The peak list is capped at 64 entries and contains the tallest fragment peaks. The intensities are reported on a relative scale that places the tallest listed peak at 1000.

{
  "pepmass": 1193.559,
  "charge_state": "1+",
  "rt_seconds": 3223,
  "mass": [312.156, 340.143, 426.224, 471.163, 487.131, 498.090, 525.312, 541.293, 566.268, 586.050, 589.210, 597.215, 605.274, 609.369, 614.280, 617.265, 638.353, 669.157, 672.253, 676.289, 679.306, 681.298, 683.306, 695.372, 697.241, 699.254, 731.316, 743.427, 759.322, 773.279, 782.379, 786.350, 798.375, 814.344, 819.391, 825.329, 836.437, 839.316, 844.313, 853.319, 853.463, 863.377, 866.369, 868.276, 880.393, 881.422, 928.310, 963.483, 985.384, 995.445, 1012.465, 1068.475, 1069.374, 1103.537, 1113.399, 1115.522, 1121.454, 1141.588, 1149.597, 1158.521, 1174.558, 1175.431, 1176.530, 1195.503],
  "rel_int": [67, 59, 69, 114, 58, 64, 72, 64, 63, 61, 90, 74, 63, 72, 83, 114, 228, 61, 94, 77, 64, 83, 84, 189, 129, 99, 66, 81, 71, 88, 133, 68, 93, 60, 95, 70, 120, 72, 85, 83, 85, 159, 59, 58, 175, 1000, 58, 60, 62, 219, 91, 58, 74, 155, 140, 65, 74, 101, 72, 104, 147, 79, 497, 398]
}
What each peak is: 880.393: y_7 | 995.445: y_8 | 638.353: b_6 | 695.372: b_7 | 881.422: b_8 | 1012.465: b_9 | 863.377: y_7-NH3 | 853.463: a_8 | 1176.530: precursor-NH3 | 312.156: internal VDP
Hits: {"VVDPLNGWMY": "firm, 99%"}
PTMs: none | Chemical formula: C56H80N12O15S | Theoretical neutral mass: 1192.5587 Da | Bond coverage: 6 of 9 | Taxon: Homo sapiens | Stretches of unproven order: P4-N6

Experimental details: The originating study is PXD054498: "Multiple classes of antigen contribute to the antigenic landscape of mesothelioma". Sampled organism(s): Homo sapiens. Sample details: material: pleural effusion cells; clinical group: epithelioid malignant pleural mesothelioma; extract: HLA class I peptides (W6/32 immunoprecipitation). Protease: none. Acquisition was done on Bruker Daltonics timsTOF series.